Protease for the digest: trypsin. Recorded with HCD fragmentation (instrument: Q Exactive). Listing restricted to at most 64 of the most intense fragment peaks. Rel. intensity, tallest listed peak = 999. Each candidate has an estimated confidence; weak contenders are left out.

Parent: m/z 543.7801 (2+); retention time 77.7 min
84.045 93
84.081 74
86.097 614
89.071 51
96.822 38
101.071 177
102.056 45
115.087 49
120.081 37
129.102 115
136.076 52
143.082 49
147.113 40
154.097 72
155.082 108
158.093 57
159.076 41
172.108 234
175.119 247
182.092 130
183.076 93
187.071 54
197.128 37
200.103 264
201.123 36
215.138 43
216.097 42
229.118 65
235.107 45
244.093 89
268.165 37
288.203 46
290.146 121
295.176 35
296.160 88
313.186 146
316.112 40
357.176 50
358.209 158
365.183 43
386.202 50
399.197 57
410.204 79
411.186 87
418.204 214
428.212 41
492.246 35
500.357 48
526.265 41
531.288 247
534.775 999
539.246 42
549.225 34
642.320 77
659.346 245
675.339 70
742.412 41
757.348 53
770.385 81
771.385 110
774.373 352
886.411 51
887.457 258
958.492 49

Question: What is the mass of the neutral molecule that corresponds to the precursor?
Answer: Multiplying (m/z − 1.00728) by 2 gives a neutral mass of 1085.546 Da.

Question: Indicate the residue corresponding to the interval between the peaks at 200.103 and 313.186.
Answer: Measured gap 113.083 versus residue mass 113.084: a match to leucine or isoleucine (L/I).

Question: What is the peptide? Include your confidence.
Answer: QALDQLQDR
Estimated confidence: 0.99

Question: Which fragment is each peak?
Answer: immonium Q-NH3 84.045, immonium L/I 86.097, a1 101.071, y1-NH3 158.093, a2 172.108, y1 175.119, b2-H2O 182.092, b2-NH3 183.076, b2 200.103, internal LD-CO 201.123, internal DQ-CO 216.097, internal LD 229.118, internal DQ 244.093, y2 290.146, b3-H2O 295.176, b3-NH3 296.160, b3 313.186, internal LDQ 357.176, b4-H2O 410.204, b4-NH3 411.186, y3 418.204, b4 428.212, y4 531.288, precursor-H2O 2+ 534.775, b5-NH3 539.246, y5-NH3 642.320, y5 659.346, y6-NH3 757.348, y6 774.373, y7 887.457, y8 958.492